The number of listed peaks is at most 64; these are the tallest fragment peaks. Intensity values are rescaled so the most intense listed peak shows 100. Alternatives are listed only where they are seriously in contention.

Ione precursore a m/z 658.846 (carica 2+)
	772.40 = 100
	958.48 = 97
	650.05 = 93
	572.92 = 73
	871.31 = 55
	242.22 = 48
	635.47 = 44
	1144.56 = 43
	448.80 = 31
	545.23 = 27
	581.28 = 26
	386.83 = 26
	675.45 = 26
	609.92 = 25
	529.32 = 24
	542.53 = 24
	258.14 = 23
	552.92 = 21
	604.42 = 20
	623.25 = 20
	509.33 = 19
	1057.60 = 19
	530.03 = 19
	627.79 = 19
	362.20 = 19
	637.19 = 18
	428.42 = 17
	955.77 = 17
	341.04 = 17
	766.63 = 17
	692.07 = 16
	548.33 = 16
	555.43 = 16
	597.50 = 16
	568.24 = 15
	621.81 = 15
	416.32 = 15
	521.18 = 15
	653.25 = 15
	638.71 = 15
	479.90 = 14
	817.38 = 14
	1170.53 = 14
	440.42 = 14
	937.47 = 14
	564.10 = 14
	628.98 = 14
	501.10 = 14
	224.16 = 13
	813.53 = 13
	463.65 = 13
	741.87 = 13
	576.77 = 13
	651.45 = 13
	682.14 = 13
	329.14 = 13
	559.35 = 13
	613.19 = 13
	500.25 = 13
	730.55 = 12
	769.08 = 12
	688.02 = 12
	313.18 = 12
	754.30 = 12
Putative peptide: ATSVSVHSSVSQK (0.99)
Bond coverage: 9 of 12; Source protein: ZM domain-containing protein (hpo-34, K8FDY0); Organism: Caenorhabditis elegans; Observed mass: 1315.677 Da
Ions assigned: 362.20 (y3 +SQK); 548.33 (y5 +SV); 635.47 (y6 +S); 772.40 (y7 +H); 386.83 (y7^2+); 871.31 (y8 +V); 958.48 (y9 +S); 479.90 (y9^2+); 1057.60 (y10 +V); 529.32 (y10^2+); 1144.56 (y11 +S); 572.92 (y11^2+); 545.23 (b6); 1170.53 (b12); 258.14 (y2-17); 242.22 (b3-18); 937.47 (b10-18); 650.05 (precursor-18^2+)

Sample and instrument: The sample analysed here came from Caenorhabditis elegans. Recorded for this sample: strain: N2; genotype: wild type; material: whole worms; time: young adult; extract: amyloid enrichment (water-recovered, NaCl-precipitated insoluble fraction). For digestion, trypsin was used. Tandem mass spectra were obtained on Orbitrap Fusion Lumos by means of HCD fragmentation. Low-resolution MS/MS; allow 0.5 m/z on fragment masses.